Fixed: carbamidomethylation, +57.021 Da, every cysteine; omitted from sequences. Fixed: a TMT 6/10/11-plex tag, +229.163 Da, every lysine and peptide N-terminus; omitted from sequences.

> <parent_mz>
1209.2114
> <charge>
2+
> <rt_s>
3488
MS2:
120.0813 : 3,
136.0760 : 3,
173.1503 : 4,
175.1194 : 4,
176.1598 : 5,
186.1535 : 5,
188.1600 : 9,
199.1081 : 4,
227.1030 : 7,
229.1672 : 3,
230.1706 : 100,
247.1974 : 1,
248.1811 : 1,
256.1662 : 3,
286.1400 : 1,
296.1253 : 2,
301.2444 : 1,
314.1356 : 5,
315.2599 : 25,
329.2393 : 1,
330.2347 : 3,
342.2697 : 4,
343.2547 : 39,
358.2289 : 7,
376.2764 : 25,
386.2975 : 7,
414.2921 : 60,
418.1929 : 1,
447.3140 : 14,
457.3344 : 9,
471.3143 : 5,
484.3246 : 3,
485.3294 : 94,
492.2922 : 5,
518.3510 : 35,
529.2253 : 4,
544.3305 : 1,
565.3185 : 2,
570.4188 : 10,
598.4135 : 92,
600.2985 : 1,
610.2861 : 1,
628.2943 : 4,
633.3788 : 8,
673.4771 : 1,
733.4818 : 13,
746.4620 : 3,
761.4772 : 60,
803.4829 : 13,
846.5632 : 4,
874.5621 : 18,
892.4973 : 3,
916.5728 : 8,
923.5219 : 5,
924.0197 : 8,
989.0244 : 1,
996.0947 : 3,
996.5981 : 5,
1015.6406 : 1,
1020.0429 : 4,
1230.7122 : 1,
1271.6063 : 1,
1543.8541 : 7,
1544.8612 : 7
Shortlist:
* IAALYIPESSQVIGLDAAK - 99%
Mods: only the fixed ones
Calculated mass: 2416.3983 Da
Precursor error: +4.1 ppm
Share of listed intensity explained: 87%
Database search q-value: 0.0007
Observed mass: 2416.408 Da
Residues whose order the peaks leave open: P7-Q11
Labelled peaks:
| m/z | ion |
|---|---|
| 230.1706 | intact tag |
| 485.3294 | b3+ |
| 598.4135 | b4+ |
| 761.4772 | b5+ |
| 414.2921 | b2+ |
| 343.2547 | b1+ |
| 518.3510 | y3+ |
| 315.2599 | a1+ |
| 376.2764 | y1+ |
| 874.5621 | b6+ |
| 447.3140 | y2+ |
| 803.4829 | y6+ |
| 733.4818 | a5+ |
| 570.4188 | a4+ |
| 457.3344 | a3+ |
| 633.3788 | y4+ |
| 916.5728 | y7+ |
| 1544.8612 | y13+ 13C |
| 386.2975 | a2+ |
| 227.1030 | int PE |
| 1543.8541 | y13+ |
| 314.1356 | int PES |
| 846.5632 | a6+ |
| 199.1081 | int PE-CO |
| 628.2943 | int PESSQV |
| 529.2253 | int PESSQ |
| 136.0760 | immonium Y |
| 256.1662 | int AAL |
| 746.4620 | y5+ |
| 296.1253 | int PES-H2O |
| 286.1400 | int GLD |
| 1015.6406 | y8+ |

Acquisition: Sample organism: Mus musculus. Recorded for this sample: strain: C57BL/6 background; material: tibialis anterior muscle; health: mixed: healthy and Duchenne muscular dystrophy models; time: 80 weeks of age; multiplexed genotypes: wild type, mdx, mdx52 (3 mice each); fraction: IEF fraction 41. The proteins underwent trypsin digestion. These are HCD spectra acquired on Q Exactive.